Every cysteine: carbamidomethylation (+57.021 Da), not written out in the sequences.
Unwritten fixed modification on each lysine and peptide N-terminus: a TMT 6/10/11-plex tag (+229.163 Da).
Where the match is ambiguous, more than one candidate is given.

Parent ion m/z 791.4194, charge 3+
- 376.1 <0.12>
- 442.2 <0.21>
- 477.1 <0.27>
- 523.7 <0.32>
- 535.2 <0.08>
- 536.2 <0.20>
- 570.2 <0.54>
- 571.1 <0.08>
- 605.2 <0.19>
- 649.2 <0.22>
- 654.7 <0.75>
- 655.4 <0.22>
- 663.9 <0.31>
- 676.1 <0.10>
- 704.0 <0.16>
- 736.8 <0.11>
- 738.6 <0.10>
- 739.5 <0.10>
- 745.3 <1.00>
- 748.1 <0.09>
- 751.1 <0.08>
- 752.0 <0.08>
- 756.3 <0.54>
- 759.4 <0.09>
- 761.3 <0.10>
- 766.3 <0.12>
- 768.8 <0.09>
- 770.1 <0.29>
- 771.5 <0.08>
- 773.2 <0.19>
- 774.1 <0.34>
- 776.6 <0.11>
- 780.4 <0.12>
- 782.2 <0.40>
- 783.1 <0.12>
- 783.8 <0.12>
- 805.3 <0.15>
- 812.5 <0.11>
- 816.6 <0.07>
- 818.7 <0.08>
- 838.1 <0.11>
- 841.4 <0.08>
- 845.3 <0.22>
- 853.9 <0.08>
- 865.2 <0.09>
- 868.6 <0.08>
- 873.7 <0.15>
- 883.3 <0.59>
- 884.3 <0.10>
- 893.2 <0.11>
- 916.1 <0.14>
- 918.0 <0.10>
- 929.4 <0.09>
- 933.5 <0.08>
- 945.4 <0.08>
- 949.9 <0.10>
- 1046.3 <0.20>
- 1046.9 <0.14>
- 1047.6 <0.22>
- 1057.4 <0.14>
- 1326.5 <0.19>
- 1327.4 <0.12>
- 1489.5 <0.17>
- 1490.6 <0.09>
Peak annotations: 376.1 (y1 +K); 570.2 (y3 +PP); 883.3 (y6 +PTD); 442.2 (y6++); 1046.3 (y7 +Y); 523.7 (y7++); 818.7 (y12++); 933.5 (y14++ +TE); 1326.5 (b9); 663.9 (b9++); 1489.5 (b10 +Y); 745.3 (b10++); 873.7 (y13-H2O++); 605.2 (b8-H2O++); 654.7 (b9-H2O++); 571.1 (y3 iso1); 884.3 (y6 iso1); 1327.4 (b9 iso1); 1490.6 (b10 iso1)
Interpretation: YNTEEFITVYPTDPPK
Certainty: good
Mass error: +0.4 ppm
Matched intensity: 44%
Backbone bonds with an ion: 6 of 15
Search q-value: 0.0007
Species: Mus musculus
Neutral mass: 2371.236 Da
Order taken from the database: Y1-N2, T3-E4, E5-V9, P11-D13

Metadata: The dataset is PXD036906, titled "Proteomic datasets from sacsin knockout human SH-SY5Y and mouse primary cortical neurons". The specimen is from Mus musculus. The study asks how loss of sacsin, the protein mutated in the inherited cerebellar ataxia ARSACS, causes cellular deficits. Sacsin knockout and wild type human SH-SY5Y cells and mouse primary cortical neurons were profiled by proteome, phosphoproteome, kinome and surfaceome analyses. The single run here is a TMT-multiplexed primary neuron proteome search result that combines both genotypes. Proteins were cut into peptides with trypsin. Fragmentation method: CID. Fragment tolerance: 0.5 m/z.